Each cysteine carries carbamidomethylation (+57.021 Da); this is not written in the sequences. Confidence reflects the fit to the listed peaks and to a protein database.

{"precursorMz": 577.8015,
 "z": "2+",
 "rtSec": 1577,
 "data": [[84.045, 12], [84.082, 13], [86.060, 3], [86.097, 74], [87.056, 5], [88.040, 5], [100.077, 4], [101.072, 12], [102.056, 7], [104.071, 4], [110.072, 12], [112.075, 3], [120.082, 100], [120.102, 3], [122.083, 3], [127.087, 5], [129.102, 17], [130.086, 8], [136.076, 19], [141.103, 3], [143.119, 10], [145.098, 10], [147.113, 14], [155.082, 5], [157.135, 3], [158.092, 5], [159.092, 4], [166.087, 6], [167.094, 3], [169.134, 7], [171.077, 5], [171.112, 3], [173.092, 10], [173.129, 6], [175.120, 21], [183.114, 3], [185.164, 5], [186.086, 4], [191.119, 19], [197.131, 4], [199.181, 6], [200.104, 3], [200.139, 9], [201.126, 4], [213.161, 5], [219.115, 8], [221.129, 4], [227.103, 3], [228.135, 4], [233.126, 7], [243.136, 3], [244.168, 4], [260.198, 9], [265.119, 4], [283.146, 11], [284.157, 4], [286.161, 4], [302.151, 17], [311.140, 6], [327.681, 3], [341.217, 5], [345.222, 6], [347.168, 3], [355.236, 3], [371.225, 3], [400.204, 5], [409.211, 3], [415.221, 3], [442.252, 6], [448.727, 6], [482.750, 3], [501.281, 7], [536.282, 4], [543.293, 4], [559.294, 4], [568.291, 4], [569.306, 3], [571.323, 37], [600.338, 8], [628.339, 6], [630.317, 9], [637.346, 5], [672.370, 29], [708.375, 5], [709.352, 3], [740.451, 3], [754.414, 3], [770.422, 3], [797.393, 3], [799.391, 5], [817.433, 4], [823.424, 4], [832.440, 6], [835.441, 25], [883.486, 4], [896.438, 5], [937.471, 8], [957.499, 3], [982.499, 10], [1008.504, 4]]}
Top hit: ATFYTPEGLR (confidence 99%)
Mods: none
Formula: C53H79N13O16
Mass error: +10.1 ppm
Share of listed intensity explained: 52%
Bond coverage: 6 of 9
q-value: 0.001
Protein: Diamine oxidase [copper-containing] (AOC1, P19801)
Protein positions: 487-496
Termini: one end was not made by the enzyme
Assignments: imm. E-H2O (84.05); imm. L/I (86.10); imm. E (102.06); imm. F (120.08); imm. Y (136.08); GL-CO internal (143.12); a2 (145.10); b2-H2O (155.08); y1-NH3 (158.09); GL internal (171.11); b2 (173.09); y1 (175.12); PE internal (227.10); YT internal (265.12); FY-CO internal (283.15); y5++ (286.16); b3-H2O (302.15); FY internal (311.14); y6-H2O++ (327.68); y3 (345.22); y7-H2O++ (409.21); y8-H2O++ (482.75); y5 (571.32); y6 (672.37); y7-H2O (817.43); y7 (835.44); y8 (982.50)

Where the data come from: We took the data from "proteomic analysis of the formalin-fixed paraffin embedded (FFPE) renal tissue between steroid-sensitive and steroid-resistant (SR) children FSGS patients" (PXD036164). The sample was prepared from Homo sapiens. Sample conditions: material: kidney biopsy, formalin-fixed paraffin-embedded; clinical group: focal segmental glomerulosclerosis (children). Digestion: trypsin. For these measurements the instrument was Q Exactive HF and fragmentation was done by HCD.